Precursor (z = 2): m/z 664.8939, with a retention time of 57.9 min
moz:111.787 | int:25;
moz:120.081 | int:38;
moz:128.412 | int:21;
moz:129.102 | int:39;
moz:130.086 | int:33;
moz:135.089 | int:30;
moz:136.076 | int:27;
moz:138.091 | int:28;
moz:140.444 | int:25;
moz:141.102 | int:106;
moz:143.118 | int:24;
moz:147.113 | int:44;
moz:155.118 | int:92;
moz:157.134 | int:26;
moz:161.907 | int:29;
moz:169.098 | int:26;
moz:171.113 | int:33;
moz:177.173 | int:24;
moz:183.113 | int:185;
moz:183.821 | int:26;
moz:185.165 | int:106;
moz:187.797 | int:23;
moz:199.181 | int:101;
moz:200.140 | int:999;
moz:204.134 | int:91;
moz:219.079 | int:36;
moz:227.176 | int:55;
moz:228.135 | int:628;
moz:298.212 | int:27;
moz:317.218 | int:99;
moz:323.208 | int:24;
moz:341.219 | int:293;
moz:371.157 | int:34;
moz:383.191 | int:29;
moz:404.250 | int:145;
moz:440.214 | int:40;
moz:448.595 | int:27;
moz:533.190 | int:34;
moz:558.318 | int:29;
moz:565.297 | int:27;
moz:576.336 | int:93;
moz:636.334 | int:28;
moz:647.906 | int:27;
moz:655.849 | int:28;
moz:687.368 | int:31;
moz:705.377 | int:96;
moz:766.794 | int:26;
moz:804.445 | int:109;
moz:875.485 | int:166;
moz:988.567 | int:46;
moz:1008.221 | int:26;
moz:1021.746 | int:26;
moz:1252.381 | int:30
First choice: NILIAVETASLGK
Assignment confidence: 50%
Also possible: NILIAVETASIGK 50%
The I/L forms fit the peaks equally well.
Observed mass: 1327.773 Da
Fragment matches (best match): y1-H2O at 129.102, y1-NH3 at 130.086, int(AV-CO) at 143.118, y1 at 147.113, int(AV) at 171.113, int(IL-CO) at 199.181, a2 at 200.140, y2 at 204.134, int(IL) at 227.176, b2 at 228.135, int(LIA) at 298.212, y3 at 317.218, b3-H2O at 323.208, b3 at 341.219, y4 at 404.250, y6 at 576.336, y7-H2O at 687.368, y7 at 705.377, y8 at 804.445, y9 at 875.485, y10 at 988.567

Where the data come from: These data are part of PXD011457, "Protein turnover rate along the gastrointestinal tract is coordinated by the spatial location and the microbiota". Species of origin: Mus musculus. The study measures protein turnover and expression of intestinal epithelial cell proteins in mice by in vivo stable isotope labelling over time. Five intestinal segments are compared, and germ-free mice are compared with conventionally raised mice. Epithelial cells were lysed in boiling SDS buffer, digested with LysC by FASP and fractionated by SAX into pH fractions. Mucus samples were prepared by FASP with guanidinium chloride. Analysis was by nanoLC-MS/MS on a Q Exactive. Conditions of this sample: treatment: germ-free. Precursors were fragmented using HCD.